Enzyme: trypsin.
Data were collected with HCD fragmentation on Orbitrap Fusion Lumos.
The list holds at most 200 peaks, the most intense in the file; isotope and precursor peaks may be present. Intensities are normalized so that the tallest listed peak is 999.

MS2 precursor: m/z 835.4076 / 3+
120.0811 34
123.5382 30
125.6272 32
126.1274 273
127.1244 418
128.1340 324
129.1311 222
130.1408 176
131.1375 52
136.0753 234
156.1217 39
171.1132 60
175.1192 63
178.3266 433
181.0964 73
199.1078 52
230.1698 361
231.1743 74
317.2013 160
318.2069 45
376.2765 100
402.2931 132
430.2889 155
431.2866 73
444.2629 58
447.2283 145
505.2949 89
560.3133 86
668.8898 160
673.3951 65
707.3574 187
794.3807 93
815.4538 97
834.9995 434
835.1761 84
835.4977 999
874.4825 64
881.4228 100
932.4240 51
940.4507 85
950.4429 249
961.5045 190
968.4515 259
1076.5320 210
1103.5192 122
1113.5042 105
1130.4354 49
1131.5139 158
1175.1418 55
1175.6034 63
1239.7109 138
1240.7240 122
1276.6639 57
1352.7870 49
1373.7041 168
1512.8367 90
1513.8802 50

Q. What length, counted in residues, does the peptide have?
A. Peptide length = 21 residues.

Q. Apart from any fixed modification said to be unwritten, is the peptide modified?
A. Yes. Present: a TMT 6/10/11-plex tag on the N-terminus.

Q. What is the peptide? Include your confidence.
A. {"[TMT6plex]-FQSDSSSYPTVDSNSLLGQSR": "99%"}

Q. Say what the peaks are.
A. 120.08 = immonium F, 126.13 = tag reporter, 127.12 = tag reporter, 128.13 = tag reporter, 129.13 = tag reporter, 130.14 = tag reporter, 131.14 = tag reporter, 136.08 = immonium Y, 171.11 = int. LG, 175.12 = y1, 181.10 = int. PT-H2O, 199.11 = int. PT, 230.17 = cleaved tag, 231.17 = cleaved tag 13C, 447.23 = y4, 505.29 = b2, 560.31 = y5, 673.40 = y6, 707.36 = b4, 794.38 = b5, 874.48 = y8, 881.42 = b6, 940.45 = a7, 950.44 = b7-H2O, 961.50 = y9, 968.45 = b7, 1076.53 = y10, 1103.52 = a8, 1113.50 = b8-H2O, 1131.51 = b8, 1175.60 = y11, 1276.66 = y12, 1373.70 = y13